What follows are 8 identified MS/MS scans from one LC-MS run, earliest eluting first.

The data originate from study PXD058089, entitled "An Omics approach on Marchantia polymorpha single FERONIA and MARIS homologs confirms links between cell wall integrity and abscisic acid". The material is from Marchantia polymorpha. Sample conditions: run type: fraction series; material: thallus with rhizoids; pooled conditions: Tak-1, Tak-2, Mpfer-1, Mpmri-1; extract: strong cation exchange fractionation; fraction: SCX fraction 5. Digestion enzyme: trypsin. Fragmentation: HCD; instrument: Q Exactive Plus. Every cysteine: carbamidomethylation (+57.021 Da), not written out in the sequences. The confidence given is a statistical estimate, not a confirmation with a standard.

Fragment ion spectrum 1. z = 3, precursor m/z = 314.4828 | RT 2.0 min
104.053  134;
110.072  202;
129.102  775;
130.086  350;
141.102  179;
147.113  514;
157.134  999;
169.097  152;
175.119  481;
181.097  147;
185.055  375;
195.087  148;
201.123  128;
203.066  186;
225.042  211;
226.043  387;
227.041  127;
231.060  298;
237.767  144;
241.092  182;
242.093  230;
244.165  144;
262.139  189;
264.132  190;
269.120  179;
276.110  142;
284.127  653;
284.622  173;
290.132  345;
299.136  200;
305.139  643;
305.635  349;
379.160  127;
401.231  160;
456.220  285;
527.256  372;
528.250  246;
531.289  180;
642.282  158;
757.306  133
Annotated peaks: [(147.113, "y1"), (262.139, "y2"), (456.220, "y4"), (527.256, "y5"), (264.132, "y5++"), (642.282, "y6"), (757.306, "y7"), (379.160, "y7++"), (129.102, "y1-H2O"), (130.086, "y1-NH3"), (157.134, "a2"), (110.072, "imm H")]
Sequences that fit:
* AIDDAGHDK, 99%

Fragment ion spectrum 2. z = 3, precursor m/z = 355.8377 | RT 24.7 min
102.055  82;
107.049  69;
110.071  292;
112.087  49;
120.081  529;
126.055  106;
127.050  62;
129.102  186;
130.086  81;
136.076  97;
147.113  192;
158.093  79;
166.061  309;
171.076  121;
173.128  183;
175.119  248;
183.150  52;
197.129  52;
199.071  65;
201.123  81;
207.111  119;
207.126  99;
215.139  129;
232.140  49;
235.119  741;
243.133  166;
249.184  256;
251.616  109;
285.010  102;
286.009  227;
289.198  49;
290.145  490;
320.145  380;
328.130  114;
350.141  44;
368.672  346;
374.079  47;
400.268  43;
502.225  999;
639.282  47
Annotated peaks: [(175.119, "y1"), (290.145, "y2"), (502.225, "y4"), (251.616, "y4++"), (639.282, "y5"), (320.145, "y5++"), (368.672, "y6++"), (158.093, "y1-NH3"), (199.071, "b2-H2O"), (102.055, "a1"), (173.128, "int. SL-CO"), (201.123, "int. SL"), (235.119, "int. PH"), (110.071, "imm H"), (112.087, "imm R-NH3")]
Sequences that fit:
* ESLPHPDDR, 99%

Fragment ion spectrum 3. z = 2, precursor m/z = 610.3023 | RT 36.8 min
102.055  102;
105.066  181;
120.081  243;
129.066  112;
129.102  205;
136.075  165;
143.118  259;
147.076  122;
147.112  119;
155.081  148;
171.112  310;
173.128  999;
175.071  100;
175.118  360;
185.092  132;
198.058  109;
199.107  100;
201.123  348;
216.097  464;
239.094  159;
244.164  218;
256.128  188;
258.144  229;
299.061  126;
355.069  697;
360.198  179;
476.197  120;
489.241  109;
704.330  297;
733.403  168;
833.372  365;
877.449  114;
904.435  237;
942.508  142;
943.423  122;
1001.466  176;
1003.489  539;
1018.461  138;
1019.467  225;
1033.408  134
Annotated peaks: [(175.118, "y1"), (360.198, "y3"), (733.403, "y6"), (877.449, "y8"), (155.081, "b2"), (256.128, "b3"), (136.075, "imm Y")]
Sequences that fit:
* GPTSGSPYLANR, 90%

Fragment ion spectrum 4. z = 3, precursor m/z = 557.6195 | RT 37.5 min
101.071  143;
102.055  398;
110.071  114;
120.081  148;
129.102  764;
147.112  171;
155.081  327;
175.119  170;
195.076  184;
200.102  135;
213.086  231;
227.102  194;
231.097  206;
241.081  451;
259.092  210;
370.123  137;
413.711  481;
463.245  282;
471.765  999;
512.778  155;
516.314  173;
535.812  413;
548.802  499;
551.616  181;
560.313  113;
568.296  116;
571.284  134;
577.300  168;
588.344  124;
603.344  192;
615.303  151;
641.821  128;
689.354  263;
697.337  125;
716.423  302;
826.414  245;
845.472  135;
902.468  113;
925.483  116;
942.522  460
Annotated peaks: [(175.119, "y1"), (588.344, "y5"), (902.468, "y8"), (200.102, "b2"), (571.284, "y10-NH3++"), (101.071, "a1"), (551.616, "parent-H2O+++"), (102.055, "imm E")]
Sequences that fit:
* QALEAQQDAQDAVKR, 90%
Likely also present: EEEEEVVHEQGISR (3+, m/z 557.26): b2 259.092, y5 560.313, y6 689.354, y7 826.414, y8 925.483

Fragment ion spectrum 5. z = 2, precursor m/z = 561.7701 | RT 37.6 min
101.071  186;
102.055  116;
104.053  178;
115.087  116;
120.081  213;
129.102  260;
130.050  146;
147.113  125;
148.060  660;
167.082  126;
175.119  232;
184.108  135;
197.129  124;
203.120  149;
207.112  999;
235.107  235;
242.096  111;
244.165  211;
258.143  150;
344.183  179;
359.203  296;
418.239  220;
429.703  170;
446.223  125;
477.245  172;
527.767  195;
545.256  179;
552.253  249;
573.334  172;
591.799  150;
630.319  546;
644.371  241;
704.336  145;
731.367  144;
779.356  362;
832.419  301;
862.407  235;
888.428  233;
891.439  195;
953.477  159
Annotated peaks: [(148.060, "y1"), (344.183, "y3"), (888.428, "y8"), (235.107, "b2"), (779.356, "b7"), (130.050, "y1-H2O"), (429.703, "b8-H2O++"), (207.112, "a2"), (102.055, "imm E"), (120.081, "imm F")]
Sequences that fit:
* SFTEKDAPVE, 90%

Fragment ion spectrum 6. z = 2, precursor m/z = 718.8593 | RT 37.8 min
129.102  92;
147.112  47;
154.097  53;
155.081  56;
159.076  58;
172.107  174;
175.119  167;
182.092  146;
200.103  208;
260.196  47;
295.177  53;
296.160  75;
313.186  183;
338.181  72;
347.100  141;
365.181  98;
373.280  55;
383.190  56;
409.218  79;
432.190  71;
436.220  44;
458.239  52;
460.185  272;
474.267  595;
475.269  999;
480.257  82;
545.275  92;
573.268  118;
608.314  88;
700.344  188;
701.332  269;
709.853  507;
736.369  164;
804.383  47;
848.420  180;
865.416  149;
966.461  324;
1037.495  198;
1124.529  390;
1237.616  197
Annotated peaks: [(175.119, "y1"), (338.181, "y2"), (409.218, "y3"), (480.257, "y4"), (608.314, "y5"), (736.369, "y6"), (865.416, "y7"), (966.461, "y8"), (1037.495, "y9"), (1124.529, "y10"), (1237.616, "y11"), (200.103, "b2"), (313.186, "b3"), (182.092, "b2-H2O"), (295.177, "b3-H2O"), (296.160, "b3-NH3"), (383.190, "b4-NH3"), (172.107, "a2"), (709.853, "parent-H2O++"), (159.076, "int. SA")]
Sequences that fit:
* QALSATEQQAAYR, 99%

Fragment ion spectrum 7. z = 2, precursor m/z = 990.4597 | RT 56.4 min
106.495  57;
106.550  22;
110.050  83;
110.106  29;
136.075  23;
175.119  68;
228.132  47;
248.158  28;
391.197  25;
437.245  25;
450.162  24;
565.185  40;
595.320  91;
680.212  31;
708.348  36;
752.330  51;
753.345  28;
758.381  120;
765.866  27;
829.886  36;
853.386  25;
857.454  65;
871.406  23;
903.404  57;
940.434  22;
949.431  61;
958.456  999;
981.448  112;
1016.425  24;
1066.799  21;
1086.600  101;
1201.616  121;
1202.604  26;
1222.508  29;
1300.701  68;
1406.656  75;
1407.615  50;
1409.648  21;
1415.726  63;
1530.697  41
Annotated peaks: [(175.119, "y1"), (437.245, "y3"), (595.320, "y5"), (758.381, "y6"), (857.454, "y7"), (1086.600, "y9"), (1201.616, "y10"), (1300.701, "y11"), (1415.726, "y12"), (708.348, "y12++"), (765.866, "y13++"), (450.162, "b4"), (565.185, "b5"), (680.212, "b6"), (1222.508, "b11"), (903.404, "b16++"), (958.456, "parent-CH4SO++"), (981.448, "parent-H2O++"), (136.075, "imm Y")]
Sequences that fit:
* SSM[Oxidation]QDDVDKTVYGTYVR, 90%

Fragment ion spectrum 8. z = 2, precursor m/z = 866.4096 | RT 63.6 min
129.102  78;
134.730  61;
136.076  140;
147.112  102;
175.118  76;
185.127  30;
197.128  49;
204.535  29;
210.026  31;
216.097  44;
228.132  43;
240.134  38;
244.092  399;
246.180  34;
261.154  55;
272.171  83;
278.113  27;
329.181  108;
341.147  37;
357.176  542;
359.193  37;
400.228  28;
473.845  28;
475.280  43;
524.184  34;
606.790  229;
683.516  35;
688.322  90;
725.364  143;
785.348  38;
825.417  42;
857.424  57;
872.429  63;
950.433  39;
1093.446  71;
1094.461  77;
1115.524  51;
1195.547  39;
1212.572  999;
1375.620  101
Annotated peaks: [(175.118, "y1"), (272.171, "y2"), (725.364, "y6"), (872.429, "y7"), (1115.524, "y10"), (1212.572, "y11"), (606.790, "y11++"), (1375.620, "y12"), (688.322, "y12++"), (244.092, "b2"), (357.176, "b3"), (1195.547, "y11-NH3"), (216.097, "a2"), (329.181, "a3"), (341.147, "int. PGGE"), (136.076, "imm Y")]
Sequences that fit:
* NELYPGGEFPNQNPR, 98%